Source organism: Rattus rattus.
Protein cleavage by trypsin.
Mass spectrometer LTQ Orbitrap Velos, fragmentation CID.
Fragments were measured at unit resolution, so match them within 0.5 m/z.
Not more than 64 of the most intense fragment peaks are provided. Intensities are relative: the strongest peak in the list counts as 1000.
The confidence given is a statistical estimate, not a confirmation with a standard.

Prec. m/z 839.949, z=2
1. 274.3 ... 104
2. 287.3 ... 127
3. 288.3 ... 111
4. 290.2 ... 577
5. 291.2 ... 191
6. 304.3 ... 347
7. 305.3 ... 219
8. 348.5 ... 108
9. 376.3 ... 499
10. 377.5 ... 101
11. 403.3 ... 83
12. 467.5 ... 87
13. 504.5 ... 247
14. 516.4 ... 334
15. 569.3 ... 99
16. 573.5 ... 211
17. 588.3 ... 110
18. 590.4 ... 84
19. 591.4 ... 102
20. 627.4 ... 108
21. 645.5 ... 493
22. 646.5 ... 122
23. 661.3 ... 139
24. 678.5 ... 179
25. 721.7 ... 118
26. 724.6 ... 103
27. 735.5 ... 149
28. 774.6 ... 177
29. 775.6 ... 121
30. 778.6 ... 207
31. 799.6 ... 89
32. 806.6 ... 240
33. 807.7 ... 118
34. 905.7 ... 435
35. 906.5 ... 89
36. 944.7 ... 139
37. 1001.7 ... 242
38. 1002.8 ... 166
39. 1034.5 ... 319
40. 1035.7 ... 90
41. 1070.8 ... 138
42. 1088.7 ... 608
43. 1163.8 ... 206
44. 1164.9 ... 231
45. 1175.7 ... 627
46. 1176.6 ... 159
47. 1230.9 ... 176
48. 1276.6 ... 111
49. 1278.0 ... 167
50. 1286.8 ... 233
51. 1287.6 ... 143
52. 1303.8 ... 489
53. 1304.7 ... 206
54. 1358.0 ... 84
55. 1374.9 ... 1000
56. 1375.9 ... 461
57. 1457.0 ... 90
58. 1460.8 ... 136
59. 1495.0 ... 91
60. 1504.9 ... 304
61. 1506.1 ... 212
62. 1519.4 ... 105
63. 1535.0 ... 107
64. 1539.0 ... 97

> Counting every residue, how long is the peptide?
Length: 13 residues.

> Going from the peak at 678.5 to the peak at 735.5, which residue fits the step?
For a gap of 57.0, the match is glycine (G), with residue mass 57.0.

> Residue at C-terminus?
Arginine, R.

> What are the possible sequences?
[iTRAQ8plex]-AQSSGAVEEILDR
Conf.: 99%
Other candidates: none found

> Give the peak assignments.
290.2 is y2, 348.5 is a1, 376.3 is b1, 377.5 is b1 isotope, 403.3 is y3, 504.5 is b2, 516.4 is y4, 573.5 is b3-H2O, 591.4 is b3, 645.5 is y5, 646.5 is y5 isotope, 678.5 is b4, 735.5 is b5, 774.6 is y6, 806.6 is b6, 807.7 is b6 isotope, 905.7 is b7, 906.5 is b7 isotope, 944.7 is y8, 1001.7 is y9, 1002.8 is y9 isotope, 1088.7 is y10, 1163.8 is b9, 1175.7 is y11, 1176.6 is y11 isotope, 1303.8 is y12, 1304.7 is y12 isotope, 1504.9 is b12, 1506.1 is b12 isotope

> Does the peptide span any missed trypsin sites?
Missed sites: 0.

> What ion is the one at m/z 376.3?
m/z 376.3 is due to b1, that is, the first residue (A), charge 1+.

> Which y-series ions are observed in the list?
y2, y3, y4, y5, y6, y8, y9, y10, y11 and y12.

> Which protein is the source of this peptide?
BET1-like protein (Bet1l, A6HXK9, Rattus norvegicus), residues 7 to 19.